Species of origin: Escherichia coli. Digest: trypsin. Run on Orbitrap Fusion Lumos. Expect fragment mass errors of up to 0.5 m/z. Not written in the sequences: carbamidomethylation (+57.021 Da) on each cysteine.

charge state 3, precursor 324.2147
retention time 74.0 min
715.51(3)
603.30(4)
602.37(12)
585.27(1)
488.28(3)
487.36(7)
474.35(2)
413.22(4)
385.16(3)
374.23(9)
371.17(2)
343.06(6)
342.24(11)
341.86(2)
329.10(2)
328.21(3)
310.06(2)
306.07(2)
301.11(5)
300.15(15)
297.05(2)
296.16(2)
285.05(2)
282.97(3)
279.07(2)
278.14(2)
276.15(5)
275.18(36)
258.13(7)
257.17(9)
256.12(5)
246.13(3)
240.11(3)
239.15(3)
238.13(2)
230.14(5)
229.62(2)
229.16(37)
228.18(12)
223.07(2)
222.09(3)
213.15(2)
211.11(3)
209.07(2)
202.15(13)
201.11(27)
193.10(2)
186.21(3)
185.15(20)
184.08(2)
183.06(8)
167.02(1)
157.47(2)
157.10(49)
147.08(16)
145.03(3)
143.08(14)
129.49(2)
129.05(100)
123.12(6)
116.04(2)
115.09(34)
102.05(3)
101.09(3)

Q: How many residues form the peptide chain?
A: 9 residues in total.

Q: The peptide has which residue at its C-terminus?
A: K, lysine.

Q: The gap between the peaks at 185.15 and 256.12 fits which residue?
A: They sit 70.97 apart, and that matches alanine (A) (residue mass 71.04).

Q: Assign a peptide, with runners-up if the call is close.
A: LAALDLVKK
How sure: firm, 99%

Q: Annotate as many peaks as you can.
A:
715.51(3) y6
603.30(4) y5 isotope
602.37(12) y5
585.27(1) ?
488.28(3) y4 isotope
487.36(7) y4
474.35(2) ?
413.22(4) ?
385.16(3) ?
374.23(9) y3
371.17(2) ?
343.06(6) ?
342.24(11) ?
341.86(2) ?
329.10(2) ?
328.21(3) ?
310.06(2) ?
306.07(2) ?
301.11(5) ?
300.15(15) ?
297.05(2) ?
296.16(2) ?
285.05(2) ?
282.97(3) ?
279.07(2) ?
278.14(2) ?
276.15(5) ?
275.18(36) y2
258.13(7) ?
257.17(9) y2-H2O
256.12(5) b3
246.13(3) ?
240.11(3) ?
239.15(3) ?
238.13(2) ?
230.14(5) ?
229.62(2) ?
229.16(37) ?
228.18(12) a3
223.07(2) ?
222.09(3) ?
213.15(2) ?
211.11(3) ?
209.07(2) ?
202.15(13) ?
201.11(27) ?
193.10(2) ?
186.21(3) ?
185.15(20) b2
184.08(2) ?
183.06(8) ?
167.02(1) ?
157.47(2) ?
157.10(49) a2
147.08(16) y1
145.03(3) ?
143.08(14) ?
129.49(2) ?
129.05(100) y1-H2O
123.12(6) ?
116.04(2) ?
115.09(34) ?
102.05(3) ?
101.09(3) ?

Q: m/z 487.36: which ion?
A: The m/z 487.36 peak is y4, meaning the last 4 residues (LVKK), charge 1+.

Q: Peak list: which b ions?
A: b2 and b3.

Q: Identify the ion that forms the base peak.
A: m/z 129.05: y1-H2O, the last residue (K), charge 1+ after loss of water.